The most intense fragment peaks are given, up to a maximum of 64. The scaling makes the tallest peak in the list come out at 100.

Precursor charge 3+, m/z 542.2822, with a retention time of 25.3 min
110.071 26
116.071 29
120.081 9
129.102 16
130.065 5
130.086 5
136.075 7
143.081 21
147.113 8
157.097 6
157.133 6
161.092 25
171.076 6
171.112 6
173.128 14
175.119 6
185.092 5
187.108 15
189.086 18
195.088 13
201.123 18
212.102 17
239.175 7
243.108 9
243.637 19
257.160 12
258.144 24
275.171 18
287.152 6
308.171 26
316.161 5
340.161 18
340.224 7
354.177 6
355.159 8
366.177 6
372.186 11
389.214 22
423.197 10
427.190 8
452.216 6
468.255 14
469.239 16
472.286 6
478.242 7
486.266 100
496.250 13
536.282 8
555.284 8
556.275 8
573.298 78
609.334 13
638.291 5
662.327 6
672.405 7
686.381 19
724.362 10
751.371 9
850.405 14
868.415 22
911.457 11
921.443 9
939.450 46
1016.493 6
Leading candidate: STLGHLDSGALSPNQK (high, 99%)
Mods: none
Elemental formula: C68H113N21O25
Calculated monoisotopic mass: 1623.8216 Da
Error: +1.9 ppm
Bond coverage: 11 of 15
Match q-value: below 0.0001
Measured neutral mass: 1623.825 Da
Stretches of unproven order: S1-T2, L3-H5, S8-G9
Annotation: 486.266 [y4], 573.298 [y5], 939.450 [b10], 110.071 [immonium H], 308.171 [int(LGH)], 161.092 [a2], 258.144 [y2-NH3], 868.415 [b9], 389.214 [y3], 243.637 [y4++], 686.381 [y6], 340.161 [int(PNQ)], 201.123 [int(LS)], 189.086 [b2], 275.171 [y2], 212.102 [int(PN)], 469.239 [y4-NH3], 129.102 [y1-H2O], 173.128 [int(LS-CO)], 850.405 [b9-H2O], 468.255 [y4-H2O], 195.088 [int(GH)], 496.250 [b5], 609.334 [b6], 257.160 [y2-H2O], 372.186 [y3-NH3], 911.457 [a10], 724.362 [b7], 423.197 [int(GHLD)], 921.443 [b10-H2O], 243.108 [int(NQ)], 147.113 [y1], 427.190 [int(SPNQ)], 555.284 [y5-H2O], 556.275 [y5-NH3], 478.242 [b5-H2O], 1016.493 [y10], 171.112 [int(LG)], 157.097 [int(SP-CO)], 287.152 [y5++], 171.076 [b2-H2O], 366.177 [int(HLD)], 185.092 [int(SP)], 130.086 [y1-NH3]

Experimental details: Proteins were subjected to digestion with trypsin. The fragmentation method was HCD, and the measurements were made on Q Exactive.